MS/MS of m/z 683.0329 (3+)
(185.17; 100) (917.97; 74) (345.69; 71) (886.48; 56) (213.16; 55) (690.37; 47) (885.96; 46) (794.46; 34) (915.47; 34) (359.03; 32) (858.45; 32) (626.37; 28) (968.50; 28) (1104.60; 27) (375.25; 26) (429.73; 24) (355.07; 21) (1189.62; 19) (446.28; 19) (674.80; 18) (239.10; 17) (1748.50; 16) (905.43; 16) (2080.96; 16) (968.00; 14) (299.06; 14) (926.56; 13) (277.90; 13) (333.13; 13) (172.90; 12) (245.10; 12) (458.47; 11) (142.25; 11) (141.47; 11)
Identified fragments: 375.25 y3 +PPR[Label:13C(6)], 446.28 y4 +A, 690.37 y6 +PM[Oxidation], 345.69 y6^2, 858.45 y8 +PA, 429.73 y8^2, 915.47 y9 +G, 917.97 y18^2, 213.16 b2 +IV, 1189.62 b12, 794.46 y8-64, 185.17 a2, 245.10 internal PM[Oxidation]
Peptide call: IVAER[Label:13C(6)]PGTNSTGPAPM[Oxidation]APPR[Label:13C(6)], strong, 90%
Theoretical neutral mass: 2046.0719 Da
Precursor mass error: +2.4 ppm
Backbone bonds with an ion: 6 of 19
From protein: Transcription intermediary factor 1-beta (TRIM28, Q13263)
Protein positions: 408-427
Protein's organism: Homo sapiens
Precursor neutral mass: 2046.077 Da
Order not shown by the fragments: I1-V2, A3-T11, P13-A14, P15-M16, P18-R20

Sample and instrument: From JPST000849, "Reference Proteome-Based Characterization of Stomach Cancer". The origin of the sample is Homo sapiens. The sample: strain: SNU-16; material: cells; health: stomach cancer; fraction: fraction 6. Digested with trypsin. Acquisition: HCD on Q Exactive.